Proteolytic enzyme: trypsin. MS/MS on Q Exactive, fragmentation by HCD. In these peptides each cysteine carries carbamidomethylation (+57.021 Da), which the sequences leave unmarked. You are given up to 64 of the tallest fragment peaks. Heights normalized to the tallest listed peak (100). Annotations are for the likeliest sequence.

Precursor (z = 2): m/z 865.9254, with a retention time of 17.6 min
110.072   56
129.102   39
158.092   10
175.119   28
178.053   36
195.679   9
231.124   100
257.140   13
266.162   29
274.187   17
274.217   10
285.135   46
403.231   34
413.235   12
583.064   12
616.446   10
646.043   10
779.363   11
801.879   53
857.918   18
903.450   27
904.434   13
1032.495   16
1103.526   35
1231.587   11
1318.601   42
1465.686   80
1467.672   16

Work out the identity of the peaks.
imm(H) 110.072, y1-NH3 158.092, y1 175.119, int. HF-CO 257.140, b2 266.162, y2 274.187, int. HF 285.135, y3 403.231, b3 413.235, y14^2+ 801.879, y8 903.450, y9 1032.495, y10 1103.526, y11 1231.587, y12 1318.601, y13 1465.686

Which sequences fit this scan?
  KHFSQAEGSQLDEVR - secure

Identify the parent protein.
E3 ubiquitin-protein transferase MAEA (MAEA, Q7L5Y9), residues 223 to 237.

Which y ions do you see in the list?
y1, y2, y3, y8, y9, y10, y11, y12, y13 and y14.

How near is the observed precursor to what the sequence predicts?
The calculated m/z comes out at 865.9265, for an error of -1.2 ppm.